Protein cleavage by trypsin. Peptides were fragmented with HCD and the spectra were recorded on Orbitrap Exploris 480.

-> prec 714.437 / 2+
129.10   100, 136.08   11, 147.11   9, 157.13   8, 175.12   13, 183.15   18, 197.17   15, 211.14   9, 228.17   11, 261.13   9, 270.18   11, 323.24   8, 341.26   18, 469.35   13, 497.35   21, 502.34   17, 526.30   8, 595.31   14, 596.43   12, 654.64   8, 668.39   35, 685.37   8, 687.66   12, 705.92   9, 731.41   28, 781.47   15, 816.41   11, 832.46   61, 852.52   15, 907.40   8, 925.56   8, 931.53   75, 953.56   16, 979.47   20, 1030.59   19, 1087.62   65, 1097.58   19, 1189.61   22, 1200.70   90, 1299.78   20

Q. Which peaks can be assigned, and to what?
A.
- y(1), 175.12
- b(2)-NH3, 211.14
- b(2), 228.17
- VLG internal, 270.18
- b(3)-H2O, 323.24
- b(3), 341.26
- a(5), 469.35
- b(5), 497.35
- y(4), 502.34
- y(7), 731.41
- y(8), 832.46
- y(9), 931.53
- y(10), 1030.59
- y(11), 1087.62
- y(12), 1200.70
- y(13), 1299.78

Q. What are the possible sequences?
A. KVLGVVTGGDLLTR
Match probability: 99%

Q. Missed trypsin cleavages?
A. missed=1; after K1.

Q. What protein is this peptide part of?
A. CBS domain-containing protein (C3Y92_07730, A0A4P6HIX3, Solidesulfovibrio carbinolicus), residues 152 to 165.

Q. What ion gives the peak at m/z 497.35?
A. That peak, m/z 497.35, is b(5): the first 5 residues (KVLGV), charge 1+.

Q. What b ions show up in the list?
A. b2, b3 and b5.